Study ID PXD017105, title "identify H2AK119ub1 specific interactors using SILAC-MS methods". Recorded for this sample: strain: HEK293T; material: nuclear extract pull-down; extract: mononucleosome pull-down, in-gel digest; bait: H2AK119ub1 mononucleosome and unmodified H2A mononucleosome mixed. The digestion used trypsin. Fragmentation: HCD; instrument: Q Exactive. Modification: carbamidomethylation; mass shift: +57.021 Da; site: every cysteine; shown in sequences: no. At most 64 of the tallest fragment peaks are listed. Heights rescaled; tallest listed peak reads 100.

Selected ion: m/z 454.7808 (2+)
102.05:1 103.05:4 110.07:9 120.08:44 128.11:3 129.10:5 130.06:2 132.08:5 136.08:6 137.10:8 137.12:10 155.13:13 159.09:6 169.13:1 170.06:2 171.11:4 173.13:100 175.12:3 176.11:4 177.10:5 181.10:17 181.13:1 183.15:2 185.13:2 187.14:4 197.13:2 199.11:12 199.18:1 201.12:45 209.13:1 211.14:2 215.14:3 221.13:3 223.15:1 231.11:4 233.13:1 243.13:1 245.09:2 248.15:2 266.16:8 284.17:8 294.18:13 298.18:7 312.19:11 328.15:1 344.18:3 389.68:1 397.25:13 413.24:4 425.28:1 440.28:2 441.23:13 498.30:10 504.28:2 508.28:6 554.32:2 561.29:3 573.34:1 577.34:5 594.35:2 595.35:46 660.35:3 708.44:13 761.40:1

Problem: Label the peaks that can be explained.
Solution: 155.13 y1, 284.17 y2, 397.25 y3, 498.30 y4, 595.35 y5, 298.18 y5²⁺, 708.44 y6, 201.12 b2, 137.12 y1-H2O, 266.16 y2-H2O, 577.34 y5-H2O, 173.13 a2, 171.11 int(PT-CO), 181.10 int(PT-H2O), 183.15 int(IP-CO), 187.14 int(TL-CO), 197.13 int(TL-H2O), 199.11 int(PT), 211.14 int(IP), 215.14 int(TL), 243.13 int(LE), 294.18 int(IPT-H2O), 312.19 int(IPT), 344.18 int(TLE), 441.23 int(PTLE), 102.05 immonium E

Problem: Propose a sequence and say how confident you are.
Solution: SLIPTLEK(+8.01)
Posterior probability: 99%
Could also be: none

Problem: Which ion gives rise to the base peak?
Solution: Ion a2 is the peak at m/z 173.13: the first 2 residues (SL), charge 1+, minus CO.